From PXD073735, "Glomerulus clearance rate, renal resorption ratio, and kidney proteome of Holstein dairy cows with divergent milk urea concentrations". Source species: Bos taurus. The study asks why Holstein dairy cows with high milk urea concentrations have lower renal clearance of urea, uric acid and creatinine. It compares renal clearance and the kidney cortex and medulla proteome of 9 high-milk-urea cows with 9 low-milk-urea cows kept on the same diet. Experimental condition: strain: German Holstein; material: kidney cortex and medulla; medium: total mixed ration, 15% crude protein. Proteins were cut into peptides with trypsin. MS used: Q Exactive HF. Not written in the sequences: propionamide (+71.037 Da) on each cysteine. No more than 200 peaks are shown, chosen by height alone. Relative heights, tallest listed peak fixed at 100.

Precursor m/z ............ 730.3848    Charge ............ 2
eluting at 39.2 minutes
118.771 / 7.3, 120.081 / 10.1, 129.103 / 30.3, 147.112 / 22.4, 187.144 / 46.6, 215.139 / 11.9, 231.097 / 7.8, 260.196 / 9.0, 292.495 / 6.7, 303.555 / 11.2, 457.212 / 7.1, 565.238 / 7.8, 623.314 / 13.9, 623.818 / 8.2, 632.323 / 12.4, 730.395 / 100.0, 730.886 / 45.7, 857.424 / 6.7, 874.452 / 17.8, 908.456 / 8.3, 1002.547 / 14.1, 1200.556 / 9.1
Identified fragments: y1-H2O (129.10) | y1 (147.11) | a2 (187.14) | b2 (215.14) | y2 (260.20) | y10++ (623.31) | y10++ 13C (623.82) | y5 (632.32) | y7-NH3 (857.42) | y7 (874.45) | y8 (1002.55) | b10 (1200.56)
Best match: TLNEKEIEENLK (prob. 99%)
Modified residues: none; Molecular formula: C62H106N16O24; Precursor mass error: -1.1 ppm; Matched intensity: 49%; Taxon: Bos taurus; Observed mass: 1458.755 Da; Residues the ladder does not order: T1-L2, N3-E4, E6-I7, E8-N10